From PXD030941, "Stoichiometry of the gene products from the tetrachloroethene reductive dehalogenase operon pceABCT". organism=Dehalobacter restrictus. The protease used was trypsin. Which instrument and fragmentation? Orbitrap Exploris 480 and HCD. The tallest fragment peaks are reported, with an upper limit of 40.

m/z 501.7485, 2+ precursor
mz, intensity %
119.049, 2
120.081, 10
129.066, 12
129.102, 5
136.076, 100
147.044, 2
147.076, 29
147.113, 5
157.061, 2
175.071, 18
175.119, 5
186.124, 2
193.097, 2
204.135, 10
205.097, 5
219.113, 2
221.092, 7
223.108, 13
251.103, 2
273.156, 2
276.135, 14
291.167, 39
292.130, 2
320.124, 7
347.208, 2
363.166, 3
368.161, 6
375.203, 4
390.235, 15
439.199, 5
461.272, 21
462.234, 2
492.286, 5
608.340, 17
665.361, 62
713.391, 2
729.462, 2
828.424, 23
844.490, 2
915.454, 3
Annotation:
mz,ion
147.113,y1
204.135,y2
291.167,y3
390.235,y4
461.272,y5
608.340,y6
665.361,y7
828.424,y8
915.454,y9
175.071,b2
129.102,y1-H2O
186.124,y2-H2O
273.156,y3-H2O
157.061,b2-H2O
320.124,b3-H2O
147.076,a2
193.097,internal YG-CO
205.097,internal GF
219.113,internal FA
221.092,internal YG
223.108,internal SY-CO
251.103,internal SY
276.135,internal GFA
368.161,internal YGF
375.203,internal GFAV
439.199,internal YGFA
120.081,Imm-F
136.076,Imm-Y
Match: SSYGFAVSGK
Confidence in the match: 99%
Modified residues: none
Formula: C45H67N11O15
Bond coverage: 9 of 9
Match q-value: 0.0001
From protein: 2-hydroxyacyl-CoA dehydratase (GQ588_12615, A0A857DJ96)
Location: 78-87
Precursor neutral mass: 1001.482 Da